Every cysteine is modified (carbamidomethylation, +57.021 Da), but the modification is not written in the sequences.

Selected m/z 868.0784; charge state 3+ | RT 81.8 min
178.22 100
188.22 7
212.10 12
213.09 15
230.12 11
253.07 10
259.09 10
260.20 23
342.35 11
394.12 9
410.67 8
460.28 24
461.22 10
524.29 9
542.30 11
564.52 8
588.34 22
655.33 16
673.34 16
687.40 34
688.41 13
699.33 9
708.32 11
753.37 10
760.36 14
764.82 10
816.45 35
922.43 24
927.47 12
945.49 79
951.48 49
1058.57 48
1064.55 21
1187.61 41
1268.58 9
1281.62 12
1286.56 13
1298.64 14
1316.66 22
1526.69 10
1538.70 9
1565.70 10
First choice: EGLK[GG]MSPDEGQEELEEVQAELK, very high
PTMs: a diglycine remnant of ubiquitin on K4; Formula: C108H176N28O44S; Precursor mass error: +0.7 ppm; Share of listed intensity explained: 58%; Backbone bonds with an ion: 12 of 21; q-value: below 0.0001; Taxon: Homo sapiens
Fragment annotation:
int PD 213.09
int EE 259.09
y2 260.20
y4 460.28
int K[GG]MS 461.22
b4-H2O 524.29
b4 542.30
y5 588.34
b5-H2O 655.33
b5 673.34
y6 687.40
b12++ 708.32
b6 760.36
y7 816.45
y8-H2O 927.47
y8 945.49
y9 1058.57
y10 1187.61
b11-H2O 1268.58
b11 1286.56
y11-H2O 1298.64
y11 1316.66

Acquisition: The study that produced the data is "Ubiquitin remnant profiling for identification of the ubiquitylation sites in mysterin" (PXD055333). The sample was sourced from Homo sapiens. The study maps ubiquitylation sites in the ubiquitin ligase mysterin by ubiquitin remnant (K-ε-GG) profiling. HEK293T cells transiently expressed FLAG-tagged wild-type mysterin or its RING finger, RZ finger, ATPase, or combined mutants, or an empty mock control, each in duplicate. Sample conditions: strain: HEK293T; material: cells; genotype: mysterin ATPase mutant (K2426A/K2775A) overexpression; extract: K-ε-GG ubiquitin remnant peptide enrichment. Peptides were produced with trypsin as the protease. The fragmentation method was HCD, and the measurements were made on Orbitrap Fusion Lumos.